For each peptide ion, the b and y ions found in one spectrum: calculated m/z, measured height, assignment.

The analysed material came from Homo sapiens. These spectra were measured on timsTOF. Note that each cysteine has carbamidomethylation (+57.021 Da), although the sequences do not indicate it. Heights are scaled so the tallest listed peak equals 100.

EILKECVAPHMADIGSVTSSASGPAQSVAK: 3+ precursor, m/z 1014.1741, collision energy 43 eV
484.313 79 b4
613.356 8 b5
654.826 66 b11++
700.399 7 y7
747.858 63 b13++
844.452 52 y9
915.489 55 y10
943.492 56 b8
1002.521 100 y11
1177.603 7 b10
1190.601 21 y13

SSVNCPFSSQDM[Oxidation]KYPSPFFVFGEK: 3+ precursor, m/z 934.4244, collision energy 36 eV
388.183 48 b4
548.213 47 b5
723.377 52 y12++
726.382 7 y6
792.334 36 b7
918.437 52 y15++
961.953 100 y16++
970.503 18 y8
1005.469 33 y17++
1079.004 46 y18++
1127.530 55 y19++
1154.588 38 y10
1209.484 35 b11
1314.101 54 y22++

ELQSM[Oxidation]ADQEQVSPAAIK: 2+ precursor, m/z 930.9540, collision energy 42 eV
260.197 14 y2
331.234 37 y3
371.193 21 b3
458.225 11 b4
499.324 13 y5
586.356 100 y6
605.260 33 b5
676.297 24 b6
685.424 32 y7
791.324 19 b7
813.483 18 y8
919.383 33 b8
942.525 21 y9
1048.425 23 b9
1070.584 11 y10
1176.484 7 b10
1185.611 13 y11
1256.648 36 y12
1362.584 20 b12
1403.683 26 y13

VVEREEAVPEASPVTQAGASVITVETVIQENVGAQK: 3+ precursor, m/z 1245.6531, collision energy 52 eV
346.208 36 y3
403.230 30 y4
613.330 33 b5
616.341 40 y6
658.346 41 y12++
742.373 38 b6
745.384 54 y7
797.410 47 b15++
813.410 20 b7
814.946 30 y15++
873.442 44 y8
896.957 18 b17++
912.479 100 b8
925.468 30 b18++
960.987 47 b19++
986.527 32 y9
1007.544 43 y20++
1054.037 47 b21++
1085.595 24 y10
1110.579 48 b22++
1122.098 42 y22++
1186.643 12 y11
1209.611 11 b11
1210.637 11 b24++
1296.643 25 b12
1315.685 12 y12
1375.216 46 b27++
1414.754 5 y13
1431.758 21 b28++

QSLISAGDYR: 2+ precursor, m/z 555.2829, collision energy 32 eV
329.182 4 b3
338.182 54 y2
453.209 25 y3
510.231 23 y4
581.268 51 y5
668.300 100 y6
781.384 78 y7
894.468 37 y8
981.500 8 y9

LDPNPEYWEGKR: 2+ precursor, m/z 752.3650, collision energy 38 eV
360.235 91 y3
489.278 54 y4
675.357 100 y5
829.373 79 b7
838.421 67 y6
967.463 45 y7
1064.516 78 y8

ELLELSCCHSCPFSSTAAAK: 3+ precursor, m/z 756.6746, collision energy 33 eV
243.134 30 b2
356.218 43 b3
360.224 24 y4
485.261 53 b4
598.345 39 b5
635.336 33 y7
695.283 63 b11++
782.404 35 y8
792.324 59 y14++
835.840 100 y15++
860.860 49 b14++
879.457 40 y9
892.382 78 y16++
956.903 41 y17++
1013.445 65 y18++
1069.987 32 y19++
1126.520 23 y11
1263.579 28 y12

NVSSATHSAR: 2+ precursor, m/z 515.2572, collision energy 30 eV
301.151 22 b3
470.247 48 y4
571.295 30 y5
642.332 30 y6
729.364 90 y7
816.396 100 y8
915.464 17 y9

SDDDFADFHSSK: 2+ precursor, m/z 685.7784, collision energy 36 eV
318.093 100 b3
321.177 55 y3
433.120 53 b4
458.236 60 y4
605.304 66 y5
651.226 38 b6
720.331 83 y6
766.253 57 b7
791.368 73 y7
938.437 57 y8
1053.464 20 y9
1168.491 11 y10
1283.517 33 y11

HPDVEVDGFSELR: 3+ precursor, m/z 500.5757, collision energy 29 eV
288.203 33 y2
350.146 35 b3
396.680 46 b7++
417.246 49 y3
449.214 52 b4
504.278 100 y4
578.257 87 b5
633.304 30 y11++
651.346 36 y5
677.325 42 b6
708.367 53 y6
823.394 58 y7
849.374 12 b8
922.463 55 y8

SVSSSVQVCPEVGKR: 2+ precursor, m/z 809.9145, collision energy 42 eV
360.235 39 y3
459.304 98 y4
675.331 25 b7
685.399 78 y6
845.430 88 y7
944.498 100 y8
1072.557 10 y9
1171.625 60 y10
1259.594 9 b12
1345.689 59 y12
1432.721 31 y13
1444.710 8 b14

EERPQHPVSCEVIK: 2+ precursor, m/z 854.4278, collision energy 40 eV
359.265 100 y3
488.308 87 y4
777.364 20 b6
931.492 83 y8
973.485 33 b8
1349.590 59 b11

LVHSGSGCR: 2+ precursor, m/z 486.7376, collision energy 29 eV
350.219 20 b3
392.171 49 y3
437.251 10 b4
479.203 14 y4
536.225 29 y5
623.257 100 y6
638.326 8 b7
760.315 45 y7
859.384 21 y8

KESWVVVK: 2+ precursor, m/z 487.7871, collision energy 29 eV
246.181 44 y2
345.250 57 y3
444.318 7 y4
531.256 30 b4
630.325 93 b5
630.397 44 y5
717.429 100 y6
729.393 71 b6
828.461 29 b7
846.472 57 y7